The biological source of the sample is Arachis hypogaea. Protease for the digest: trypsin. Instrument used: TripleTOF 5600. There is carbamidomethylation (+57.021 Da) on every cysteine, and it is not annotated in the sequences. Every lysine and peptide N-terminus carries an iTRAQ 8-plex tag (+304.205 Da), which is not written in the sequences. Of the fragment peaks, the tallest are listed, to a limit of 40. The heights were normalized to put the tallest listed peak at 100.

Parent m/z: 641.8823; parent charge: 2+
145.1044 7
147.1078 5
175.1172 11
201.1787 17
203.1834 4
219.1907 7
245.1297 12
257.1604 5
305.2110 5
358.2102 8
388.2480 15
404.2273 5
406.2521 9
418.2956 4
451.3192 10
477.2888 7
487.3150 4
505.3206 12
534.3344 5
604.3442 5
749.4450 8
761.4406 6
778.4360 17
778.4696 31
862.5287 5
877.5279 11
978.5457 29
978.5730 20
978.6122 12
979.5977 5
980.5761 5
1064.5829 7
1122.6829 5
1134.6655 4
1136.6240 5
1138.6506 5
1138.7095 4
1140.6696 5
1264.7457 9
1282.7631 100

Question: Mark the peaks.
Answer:
  175.1172 y1 +R
  534.3344 y4 +LFV
  778.4696 y6 +PF
  877.5279 y7 +V
  406.2521 b1 +T
  505.3206 b2 +V
  749.4450 b4 +PF
  862.5287 b5 +L
  257.1604 y2-NH3
  404.2273 y3-NH3
  761.4406 y6-NH3
  487.3150 b2-H2O
  358.2102 internal-PFL
  604.3442 internal-PFLFV
  305.2110 cleaved tag

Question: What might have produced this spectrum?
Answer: TVPFLFVR (almost certain, 99%)

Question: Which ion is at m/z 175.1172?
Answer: m/z 175.1172 is due to y1, that is, the last residue (R), charge 1+.

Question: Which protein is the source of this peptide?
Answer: Sm domain-containing protein (Ahy_A05g021849, A0A444YX81), residues 77 to 84.

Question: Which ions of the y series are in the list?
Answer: y1, y4, y6 and y7.

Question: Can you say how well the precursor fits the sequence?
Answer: The m/z should be 641.8949 in theory, so the error is -19.6 ppm.